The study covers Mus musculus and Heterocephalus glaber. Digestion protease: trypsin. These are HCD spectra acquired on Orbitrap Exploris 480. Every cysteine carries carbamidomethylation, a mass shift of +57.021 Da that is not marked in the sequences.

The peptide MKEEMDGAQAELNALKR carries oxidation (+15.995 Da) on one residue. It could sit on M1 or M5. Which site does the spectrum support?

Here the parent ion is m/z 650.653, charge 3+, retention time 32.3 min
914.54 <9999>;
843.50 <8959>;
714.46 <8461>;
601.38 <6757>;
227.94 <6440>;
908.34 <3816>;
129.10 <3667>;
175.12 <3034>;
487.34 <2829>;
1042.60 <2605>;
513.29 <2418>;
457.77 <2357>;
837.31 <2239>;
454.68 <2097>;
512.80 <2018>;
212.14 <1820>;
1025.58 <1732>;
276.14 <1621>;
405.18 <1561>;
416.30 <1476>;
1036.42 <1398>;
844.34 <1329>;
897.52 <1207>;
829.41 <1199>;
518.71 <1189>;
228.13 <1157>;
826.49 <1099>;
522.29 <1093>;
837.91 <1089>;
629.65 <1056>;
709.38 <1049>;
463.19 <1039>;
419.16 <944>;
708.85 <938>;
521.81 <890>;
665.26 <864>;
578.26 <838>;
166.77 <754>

M(+15.99)KEEMDGAQAELNALKR, modified at M1. On the basis of b2 at 276.14, b3 at 405.18 and y15++ at 837.91, the site that fits is M1, not M5.

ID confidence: high, 98%
Peak identities: y1 175.12 | y3 416.30 | y4 487.34 | y5 601.38 | y6 714.46 | y7 843.50 | y8 914.54 | y8++ 457.77 | y9 1042.60 | y9++ 521.81 | y13++ 708.85 | y15++ 837.91 | b2 276.14 | b3 405.18 | b5 665.26 | b7 837.31 | b7++ 419.16 | b8 908.34 | b8++ 454.68 | b9 1036.42 | b9++ 518.71 | y7-NH3 826.49 | y8-NH3 897.52 | y9-NH3 1025.58 | y9-H2O++ 512.80 | y9-NH3++ 513.29 | y15-NH3++ 829.41 | b2-CH4SO 212.14 | internal LN 228.13